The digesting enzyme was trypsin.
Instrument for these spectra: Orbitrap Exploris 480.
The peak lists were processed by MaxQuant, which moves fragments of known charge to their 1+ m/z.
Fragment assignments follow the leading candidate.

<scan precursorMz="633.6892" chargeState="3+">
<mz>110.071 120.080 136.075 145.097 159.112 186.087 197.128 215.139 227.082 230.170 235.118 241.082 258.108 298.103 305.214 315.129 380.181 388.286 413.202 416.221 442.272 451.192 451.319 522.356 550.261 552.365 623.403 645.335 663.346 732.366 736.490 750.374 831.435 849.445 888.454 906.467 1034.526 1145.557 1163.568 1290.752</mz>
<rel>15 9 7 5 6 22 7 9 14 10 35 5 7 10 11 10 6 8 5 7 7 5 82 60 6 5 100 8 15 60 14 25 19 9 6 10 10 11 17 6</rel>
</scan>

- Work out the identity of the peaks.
  110.071: imm(H)
186.087: int(GQ)
197.128: int(IT-H2O)
215.139: int(IT)
235.118: b2
258.108: int(QE)
305.214: intact tag
315.129: int(GQE)
413.202: int(PSEV)
416.221: b8-H2O++
451.192: b4
451.319: y1
522.356: y2
550.261: b5
623.403: y3
645.335: b6-H2O
663.346: b6
732.366: b7-H2O
736.490: y4
750.374: b7
831.435: b8-H2O
849.445: b8
888.454: b9-H2O
906.467: b9
1034.526: b10
1145.557: b11-H2O
1163.568: b11

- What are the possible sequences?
  HPSEVLSVGQEITAK[TMTpro]
Confidence: very high
Other candidates: none close